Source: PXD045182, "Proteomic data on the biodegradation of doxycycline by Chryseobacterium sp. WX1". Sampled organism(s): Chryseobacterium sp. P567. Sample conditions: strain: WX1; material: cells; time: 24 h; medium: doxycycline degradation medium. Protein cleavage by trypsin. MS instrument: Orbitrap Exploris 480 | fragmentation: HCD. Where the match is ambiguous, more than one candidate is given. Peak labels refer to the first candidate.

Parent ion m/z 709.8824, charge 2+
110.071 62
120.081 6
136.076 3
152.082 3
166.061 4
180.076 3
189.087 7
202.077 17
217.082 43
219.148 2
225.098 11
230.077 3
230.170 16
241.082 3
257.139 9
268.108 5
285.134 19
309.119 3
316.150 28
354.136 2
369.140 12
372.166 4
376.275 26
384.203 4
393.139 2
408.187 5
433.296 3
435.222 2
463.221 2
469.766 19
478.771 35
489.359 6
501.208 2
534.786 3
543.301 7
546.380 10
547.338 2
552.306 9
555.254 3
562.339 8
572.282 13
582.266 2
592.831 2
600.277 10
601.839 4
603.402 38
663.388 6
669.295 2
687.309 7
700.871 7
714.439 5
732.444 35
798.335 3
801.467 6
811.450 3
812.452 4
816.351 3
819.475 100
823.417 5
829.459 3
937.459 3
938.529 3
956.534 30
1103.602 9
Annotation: 110.071 [H immonium]; 120.081 [F immonium]; 189.087 [a(2)]; 217.082 [b(2)]; 225.098 [int HS]; 230.170 [whole tag]; 257.139 [int FH-CO]; 285.134 [int FH]; 316.150 [b(3)]; 372.166 [int FHS]; 376.275 [y(1)]; 384.203 [int VFH]; 435.222 [a(4)]; 463.221 [b(4)]; 469.766 [y(7)-H2O^2+]; 478.771 [y(7)^2+]; 489.359 [y(2)]; 501.208 [int FHSE]; 543.301 [y(8)-H2O^2+]; 546.380 [y(3)]; 552.306 [y(8)^2+]; 572.282 [a(5)]; 582.266 [b(5)-H2O]; 592.831 [y(9)-H2O^2+]; 600.277 [b(5)]; 601.839 [y(9)^2+]; 603.402 [y(4)]; 669.295 [b(6)-H2O]; 687.309 [b(6)]; 700.871 [prec-H2O^2+]; 714.439 [y(5)-H2O]; 732.444 [y(5)]; 798.335 [b(7)-H2O]; 801.467 [y(6)-H2O]; 816.351 [b(7)]; 819.475 [y(6)]; 938.529 [y(7)-H2O]; 956.534 [y(7)]; 1103.602 [y(8)]
Ranked matches:
1. SEVFHSEGGLK[+229.1629] (90%)
Modifications: a TMT 6/10/11-plex tag on K11; Matched intensity: 85%; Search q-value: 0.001; Precursor neutral mass: 1417.750 Da; Residues whose order the peaks leave open: S1-E2